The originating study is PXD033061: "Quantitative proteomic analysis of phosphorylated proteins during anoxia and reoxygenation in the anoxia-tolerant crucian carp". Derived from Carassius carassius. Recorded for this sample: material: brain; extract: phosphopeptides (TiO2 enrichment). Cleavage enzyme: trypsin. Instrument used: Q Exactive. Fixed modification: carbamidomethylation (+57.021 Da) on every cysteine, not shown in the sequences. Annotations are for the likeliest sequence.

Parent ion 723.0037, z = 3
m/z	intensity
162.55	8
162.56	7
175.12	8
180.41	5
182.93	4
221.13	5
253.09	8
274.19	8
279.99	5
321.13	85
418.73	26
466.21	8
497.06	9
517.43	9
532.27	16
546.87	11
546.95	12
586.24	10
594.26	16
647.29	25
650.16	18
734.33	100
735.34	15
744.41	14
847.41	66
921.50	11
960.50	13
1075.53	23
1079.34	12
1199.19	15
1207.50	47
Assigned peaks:
y1+: 175.12
b2+: 253.09
y2+: 274.19
b4+: 466.21
y4+: 532.27
b5+: 594.26
y5+: 647.29
y6+: 734.33
y7+: 847.41
y8+: 960.50
y9+: 1075.53
b10+: 1207.50
Sequence: DHNVQYSTFDILSDEEVR [99%]
Modified residues: none
Chemical formula: C93H139N25O35
Matched intensity: 55%
Bond coverage: 11 of 17
Protein: Glutaredoxin 3 (LOC113099046, A0A6P6PHK7)
Location: 175-192
Measured neutral mass: 2165.989 Da
Residues whose order the peaks leave open: D1-H2, N3-V4, Y6-F9